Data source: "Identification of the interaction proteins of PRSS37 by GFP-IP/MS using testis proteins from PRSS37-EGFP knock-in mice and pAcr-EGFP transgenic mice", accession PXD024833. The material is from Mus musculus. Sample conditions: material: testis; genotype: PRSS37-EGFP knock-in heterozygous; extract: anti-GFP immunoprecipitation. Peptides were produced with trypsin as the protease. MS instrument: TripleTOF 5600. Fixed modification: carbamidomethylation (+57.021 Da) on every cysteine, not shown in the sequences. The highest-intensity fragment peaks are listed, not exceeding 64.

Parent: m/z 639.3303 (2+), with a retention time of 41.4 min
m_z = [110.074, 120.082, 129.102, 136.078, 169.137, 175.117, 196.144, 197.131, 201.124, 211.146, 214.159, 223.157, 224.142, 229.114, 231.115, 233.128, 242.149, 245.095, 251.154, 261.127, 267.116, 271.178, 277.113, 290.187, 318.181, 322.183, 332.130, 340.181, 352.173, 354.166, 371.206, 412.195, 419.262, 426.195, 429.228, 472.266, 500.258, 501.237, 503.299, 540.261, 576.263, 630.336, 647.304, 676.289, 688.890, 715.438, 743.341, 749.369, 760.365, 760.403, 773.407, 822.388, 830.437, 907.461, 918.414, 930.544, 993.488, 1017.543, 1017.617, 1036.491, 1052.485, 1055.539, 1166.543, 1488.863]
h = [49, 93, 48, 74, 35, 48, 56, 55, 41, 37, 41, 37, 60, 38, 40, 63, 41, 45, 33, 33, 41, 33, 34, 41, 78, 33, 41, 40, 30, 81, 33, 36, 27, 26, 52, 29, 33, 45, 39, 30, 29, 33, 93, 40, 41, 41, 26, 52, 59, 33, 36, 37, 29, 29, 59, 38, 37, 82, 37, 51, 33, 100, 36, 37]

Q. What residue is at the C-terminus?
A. It is lysine (K).

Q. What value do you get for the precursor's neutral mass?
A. Multiplying (m/z − 1.00728) by 2 gives a neutral mass of 1276.646 Da.

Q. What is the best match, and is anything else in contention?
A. QLEFLAEENGK (very likely)

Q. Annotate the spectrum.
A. {"318.18": "y3", "576.26": "y5", "647.30": "y6", "907.46": "y8", "1036.49": "y9", "242.15": "b2", "129.10": "y1-H2O", "224.14": "b2-H2O", "354.17": "b3-NH3", "500.26": "b4-H2O", "501.24": "b4-NH3", "214.16": "a2", "120.08": "immonium F"}